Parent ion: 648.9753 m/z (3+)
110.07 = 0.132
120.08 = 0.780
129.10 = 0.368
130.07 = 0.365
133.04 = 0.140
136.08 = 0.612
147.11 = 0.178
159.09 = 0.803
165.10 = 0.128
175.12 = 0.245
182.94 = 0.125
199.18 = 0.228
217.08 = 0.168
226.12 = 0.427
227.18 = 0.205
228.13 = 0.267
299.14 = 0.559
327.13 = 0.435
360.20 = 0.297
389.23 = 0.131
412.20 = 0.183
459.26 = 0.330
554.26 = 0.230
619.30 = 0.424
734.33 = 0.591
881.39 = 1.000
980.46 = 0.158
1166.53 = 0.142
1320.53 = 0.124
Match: YYVQPQWVFDC[Carbamidomethyl]VNAR (very high, 99%)
PTMs: carbamidomethylation on C11
Precursor mass error: +2.7 ppm
Explained intensity: 78%
Protein's organism: Mus musculus
Order not fixed by the main ion series: V3-Q4, P5-Q6, N13-A14
Ion assignments: 881.39 y7, 159.09 imm(W), 120.08 imm(F), 136.08 imm(Y), 734.33 y6, 299.14 a2, 327.13 b2, 226.12 int(QP), 619.30 y5, 459.26 y4, 360.20 y3, 228.13 int(VQ), 175.12 y1, 554.26 b4, 412.20 int(PQW), 980.46 y8, 1166.53 y9, 133.04 imm(C(cam))

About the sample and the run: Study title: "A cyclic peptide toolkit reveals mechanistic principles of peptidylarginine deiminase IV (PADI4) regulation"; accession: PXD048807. Derived from Mus musculus. Experimental condition: strain: E14 mouse embryonic stem cells; material: cell lysate; genotype: stable expression of human PADI4; extract: cyclic peptide pull-down. enzyme=trypsin. The peptide ions were fragmented by HCD; the mass spectrometer was Q Exactive.